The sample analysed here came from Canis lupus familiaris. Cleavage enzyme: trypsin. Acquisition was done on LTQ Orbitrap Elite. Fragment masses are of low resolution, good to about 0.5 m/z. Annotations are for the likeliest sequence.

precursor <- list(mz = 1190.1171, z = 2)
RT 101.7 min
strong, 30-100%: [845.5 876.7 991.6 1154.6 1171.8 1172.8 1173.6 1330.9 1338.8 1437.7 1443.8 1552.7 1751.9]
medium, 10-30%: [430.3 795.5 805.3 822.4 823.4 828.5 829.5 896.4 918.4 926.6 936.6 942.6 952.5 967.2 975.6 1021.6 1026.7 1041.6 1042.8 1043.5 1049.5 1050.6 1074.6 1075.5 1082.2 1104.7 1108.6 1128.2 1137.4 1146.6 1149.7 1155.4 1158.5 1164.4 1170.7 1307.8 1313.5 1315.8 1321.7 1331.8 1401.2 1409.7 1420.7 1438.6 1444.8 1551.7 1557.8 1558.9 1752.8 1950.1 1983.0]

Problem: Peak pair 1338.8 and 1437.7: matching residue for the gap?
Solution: Taking the difference yields 98.9, in agreement with valine (V), residue mass 99.1.

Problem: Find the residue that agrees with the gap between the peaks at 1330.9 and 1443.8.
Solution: Delta = 112.9; match: leucine or isoleucine (L/I) (residue mass 113.1).

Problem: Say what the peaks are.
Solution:
y4: 430.3
y8: 828.5
y9 +N: 942.6
y10 +V: 1041.6
y11 +E: 1170.7
y12 +C[Carbamidomethyl]: 1330.9
y13 +I: 1443.8
y14 +N: 1557.8
y15 +H[Carbamidomethyl]: 1751.9
y15^2: 876.7
y17^2 +TE: 991.6
y19^2 +LL: 1104.7
b7: 822.4
b8 +N: 936.6
b9 +I: 1049.5
b11 +C[Carbamidomethyl]E: 1338.8
b12 +V: 1437.7
b13 +N: 1551.7
b17: 1950.1
b17^2: 975.6
b7-17: 805.3
b8-18: 918.4
b11-17: 1321.7
b12-17: 1420.7
a9: 1021.6
a12: 1409.7
y8 M+1: 829.5
y12 M+1: 1331.8
b12 M+1: 1438.6
y13 M+1: 1444.8
y14 M+1: 1558.9
y15 M+1: 1752.8

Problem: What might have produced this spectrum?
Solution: NGLLTEH[Carbamidomethyl]NIC[Carbamidomethyl]EVNGQNVIGLK
Match confidence: strong, 85%
Alternatives: none found

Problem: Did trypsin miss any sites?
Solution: Missed sites: 0.

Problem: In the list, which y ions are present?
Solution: y4, y8, y9, y10, y11, y12, y13, y14, y15, y17 and y19.

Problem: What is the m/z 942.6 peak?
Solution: The ion at m/z 942.6 is y9, corresponding to the last 9 residues (NGQNVIGLK), charge 1+.